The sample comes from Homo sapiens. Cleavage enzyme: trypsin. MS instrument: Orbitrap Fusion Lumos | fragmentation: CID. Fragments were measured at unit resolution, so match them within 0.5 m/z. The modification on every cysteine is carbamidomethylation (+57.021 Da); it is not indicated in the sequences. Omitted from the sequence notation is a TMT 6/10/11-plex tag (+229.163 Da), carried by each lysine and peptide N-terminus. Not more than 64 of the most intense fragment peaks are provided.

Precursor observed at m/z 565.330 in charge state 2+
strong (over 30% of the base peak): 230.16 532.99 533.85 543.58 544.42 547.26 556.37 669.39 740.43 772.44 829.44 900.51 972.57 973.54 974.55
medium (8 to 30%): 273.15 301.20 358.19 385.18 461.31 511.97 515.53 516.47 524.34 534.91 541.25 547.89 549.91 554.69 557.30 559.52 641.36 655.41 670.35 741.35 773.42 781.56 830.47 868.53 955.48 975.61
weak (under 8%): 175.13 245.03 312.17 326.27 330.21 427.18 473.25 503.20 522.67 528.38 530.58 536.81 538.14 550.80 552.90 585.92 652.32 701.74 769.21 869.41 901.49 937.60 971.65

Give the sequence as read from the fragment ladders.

The neutral mass of the precursor (m/z 565.330, 2+) is 1128.645 Da.

We read the y series from the C-terminus, starting from water plus a proton (19.018):
y1 175.13: +156.11 = R
y 461.31: +286.18 = a stretch of undetermined residues
y 772.44: +311.13 = a stretch of undetermined residues
y 829.44: +57.00 = G
Last y -> MH+ (whole peptide): 300.21 = A with the terminal +229.16

Reading the b ions from the N-terminus, with a proton (1.007) as the start:
b1 301.20: +300.19 = A with the terminal +229.16
b2 358.19: +56.99 = G
b 669.39: +311.20 = a stretch of undetermined residues
b 740.43: +71.04 = A
b 868.53: +128.10 = Q
b 955.48: +86.95 = S
Delta (MH+ - H2O - last b): 156.16 = R

So far the sequence reads AG(311.20 Da)AQSR, with masses in place of the unread parts.

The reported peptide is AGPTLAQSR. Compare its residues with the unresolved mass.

311.20 Da is PTL, whose residues add up to 311.185.
Total: 1128.645 Da calculated, 1128.645 Da from the precursor.

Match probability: 0.99
Labelled peaks:
829.44,y8
669.39,b5
740.43,b6
772.44,y7
868.53,b7
301.20,b1
830.47,y8 M+1
358.19,b2
955.48,b8
273.15,a1
741.35,b6 M+1
670.35,b5 M+1
461.31,y4
641.36,a5
773.42,y7 M+1
175.13,y1
427.18,a3
528.38,a4
937.60,b8-H2O
869.41,b7 M+1
330.21,a2
245.03,y2-NH3